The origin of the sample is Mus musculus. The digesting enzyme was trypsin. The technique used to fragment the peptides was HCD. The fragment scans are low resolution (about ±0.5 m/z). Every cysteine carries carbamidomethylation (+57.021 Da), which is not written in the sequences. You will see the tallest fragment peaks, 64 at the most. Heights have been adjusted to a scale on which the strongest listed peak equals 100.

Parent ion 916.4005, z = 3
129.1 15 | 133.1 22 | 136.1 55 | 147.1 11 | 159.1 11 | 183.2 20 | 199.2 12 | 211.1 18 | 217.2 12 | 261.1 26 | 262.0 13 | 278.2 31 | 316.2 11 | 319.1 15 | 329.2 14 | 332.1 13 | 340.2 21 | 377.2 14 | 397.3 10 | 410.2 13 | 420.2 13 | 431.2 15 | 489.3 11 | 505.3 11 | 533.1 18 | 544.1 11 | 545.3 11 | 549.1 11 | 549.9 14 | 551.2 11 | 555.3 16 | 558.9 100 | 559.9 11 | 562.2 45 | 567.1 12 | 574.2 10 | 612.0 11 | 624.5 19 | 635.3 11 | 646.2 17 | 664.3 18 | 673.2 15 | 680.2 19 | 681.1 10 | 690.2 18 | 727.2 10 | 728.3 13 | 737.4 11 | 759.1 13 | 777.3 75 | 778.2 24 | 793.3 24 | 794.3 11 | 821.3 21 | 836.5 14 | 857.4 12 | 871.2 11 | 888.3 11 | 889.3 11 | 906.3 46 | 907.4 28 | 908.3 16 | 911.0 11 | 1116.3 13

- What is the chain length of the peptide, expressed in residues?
  24 residues.

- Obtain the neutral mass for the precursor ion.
  2746.180 Da; that is (m/z − 1.00728) times 3.

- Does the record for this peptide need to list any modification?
  Yes. On the peptide: oxidation on M5.

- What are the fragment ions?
  558.9 is y10++, 777.3 is y7, 136.1 is Y immonium, 906.3 is y8, 562.2 is y5, 907.4 is y8 13C, 261.1 is y2, 778.2 is y7 13C, 793.3 is b7, 624.5 is y11++, 680.2 is b6, 690.2 is y6, 673.2 is y6-NH3, 319.1 is b3, 420.2 is b4, 1116.3 is y10, 567.1 is b5, 549.1 is b5-H2O, 159.1 is b2, 794.3 is b7 13C, 889.3 is y8-NH3, 505.3 is y4, 147.1 is y1, 681.1 is b6 13C

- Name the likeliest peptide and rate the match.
  SACTM(+15.99)LLDSEVYNMPLESQGDENK
Confidence in the match: 0.95
Lower-ranked matches: SACTMLLDSEVYNM(+15.99)PLESQGDENK (0.05)
Localization is not certain.

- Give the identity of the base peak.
  The peak at m/z 558.9 is y10++: the last 10 residues (PLESQGDENK), charge 2+.